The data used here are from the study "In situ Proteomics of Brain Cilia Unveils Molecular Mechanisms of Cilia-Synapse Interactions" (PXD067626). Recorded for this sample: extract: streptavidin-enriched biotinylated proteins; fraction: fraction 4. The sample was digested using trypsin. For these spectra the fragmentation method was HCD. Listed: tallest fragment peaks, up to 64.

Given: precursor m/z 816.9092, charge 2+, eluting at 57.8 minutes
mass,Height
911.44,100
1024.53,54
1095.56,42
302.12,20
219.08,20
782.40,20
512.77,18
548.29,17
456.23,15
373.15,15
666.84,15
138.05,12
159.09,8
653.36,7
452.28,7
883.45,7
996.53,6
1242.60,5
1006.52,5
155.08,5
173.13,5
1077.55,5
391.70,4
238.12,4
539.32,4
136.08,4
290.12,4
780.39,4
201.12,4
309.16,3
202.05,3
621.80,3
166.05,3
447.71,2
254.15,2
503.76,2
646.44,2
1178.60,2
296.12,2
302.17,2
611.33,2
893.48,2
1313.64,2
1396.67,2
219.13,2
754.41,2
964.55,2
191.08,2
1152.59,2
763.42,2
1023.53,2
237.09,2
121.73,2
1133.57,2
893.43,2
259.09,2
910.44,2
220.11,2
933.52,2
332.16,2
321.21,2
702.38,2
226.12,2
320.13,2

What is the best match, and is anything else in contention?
{"(tmtpro)-FSNEEIAM(ox)ATVT": "99%"}

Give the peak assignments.
191.08 internal-AM(ox)-CO, 201.12 y2-H2O, 219.08 internal-AM(ox), 219.13 y2, 259.09 internal-EE, 290.12 internal-AM(ox)A, 302.12 internal-M(ox)AT-H2O, 302.17 y3-H2O, 320.13 internal-M(ox)AT, 332.16 internal-IAM(ox), 452.28 b1, 539.32 b2, 653.36 b3, 754.41 a4, 782.40 b4, 883.45 a5, 893.43 b5-H2O, 911.44 b5, 996.53 a6, 1006.52 b6-H2O, 1024.53 b6, 1077.55 b7-H2O, 1095.56 b7, 1178.60 b8-CH4SO, 1242.60 b8, 1313.64 b9, 1396.67 b10-H2O

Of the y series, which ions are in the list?
y2.

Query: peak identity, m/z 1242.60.
mz=1242.60; ion=b8; description=the first 8 residues (FSNEEIAM), charge 1+

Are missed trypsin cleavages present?
No missed sites.